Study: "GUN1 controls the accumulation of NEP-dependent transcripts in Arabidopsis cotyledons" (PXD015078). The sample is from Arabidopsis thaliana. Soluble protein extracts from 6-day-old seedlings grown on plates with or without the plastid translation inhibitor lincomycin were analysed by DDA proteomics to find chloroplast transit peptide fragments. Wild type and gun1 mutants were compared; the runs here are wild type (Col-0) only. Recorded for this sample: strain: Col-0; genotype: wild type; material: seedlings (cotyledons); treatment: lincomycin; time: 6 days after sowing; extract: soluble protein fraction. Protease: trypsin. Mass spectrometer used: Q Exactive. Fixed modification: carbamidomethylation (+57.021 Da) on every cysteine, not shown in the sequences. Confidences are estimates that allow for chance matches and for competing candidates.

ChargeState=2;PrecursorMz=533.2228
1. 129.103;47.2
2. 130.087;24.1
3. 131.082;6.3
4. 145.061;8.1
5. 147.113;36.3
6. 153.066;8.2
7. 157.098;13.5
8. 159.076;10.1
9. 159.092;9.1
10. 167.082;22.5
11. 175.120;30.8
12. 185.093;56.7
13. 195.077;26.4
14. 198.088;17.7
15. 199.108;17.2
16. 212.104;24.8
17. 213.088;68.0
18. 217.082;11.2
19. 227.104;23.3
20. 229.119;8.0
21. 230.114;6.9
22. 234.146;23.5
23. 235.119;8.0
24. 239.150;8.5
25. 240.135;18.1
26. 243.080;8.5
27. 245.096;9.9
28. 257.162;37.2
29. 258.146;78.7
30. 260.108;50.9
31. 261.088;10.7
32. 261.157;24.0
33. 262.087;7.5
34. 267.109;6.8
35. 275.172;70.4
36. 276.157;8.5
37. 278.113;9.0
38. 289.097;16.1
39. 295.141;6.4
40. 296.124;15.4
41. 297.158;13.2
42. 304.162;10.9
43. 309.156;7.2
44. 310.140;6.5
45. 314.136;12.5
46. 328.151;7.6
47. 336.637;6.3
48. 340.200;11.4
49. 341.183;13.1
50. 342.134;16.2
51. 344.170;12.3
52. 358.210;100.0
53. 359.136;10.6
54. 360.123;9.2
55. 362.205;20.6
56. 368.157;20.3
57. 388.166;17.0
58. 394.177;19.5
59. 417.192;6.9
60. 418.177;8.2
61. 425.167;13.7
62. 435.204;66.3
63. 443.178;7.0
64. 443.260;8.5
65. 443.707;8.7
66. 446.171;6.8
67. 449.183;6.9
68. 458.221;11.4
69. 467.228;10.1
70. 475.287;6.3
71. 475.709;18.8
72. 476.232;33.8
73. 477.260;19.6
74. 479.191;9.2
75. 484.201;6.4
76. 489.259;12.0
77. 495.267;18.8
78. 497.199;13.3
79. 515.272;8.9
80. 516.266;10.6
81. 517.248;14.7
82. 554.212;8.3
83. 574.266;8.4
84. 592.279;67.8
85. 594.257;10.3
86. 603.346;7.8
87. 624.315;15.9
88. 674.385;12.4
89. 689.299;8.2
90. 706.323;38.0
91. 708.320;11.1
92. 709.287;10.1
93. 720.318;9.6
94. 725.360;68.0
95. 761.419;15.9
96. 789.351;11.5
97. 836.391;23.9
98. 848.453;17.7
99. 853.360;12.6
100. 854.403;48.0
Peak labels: 147.11 y1 +K, 234.15 y2 +S, 394.18 y3 +C, 592.28 y5 +PT, 706.32 y6 +N, 853.36 y7 +M(ox), 475.71 y8^2+ +P, 213.09 b2 +DP, 360.12 b3 +M(ox), 129.10 y1-H2O, 130.09 y1-NH3, 574.27 y5-H2O, 689.30 y6-NH3, 418.18 y7-H2O^2+, 443.71 y8-CH4SO^2+, 195.08 b2-H2O, 296.12 b3-CH4SO, 185.09 a2, 446.17 int PTCS
Call: DPM(ox)NPTCSK
Chance of being right: 99%
Modifications: oxidation on M3; Chemical formula: C41H68N12O17S2; Intensity explained: 26%; Neutral mass: 1064.431 Da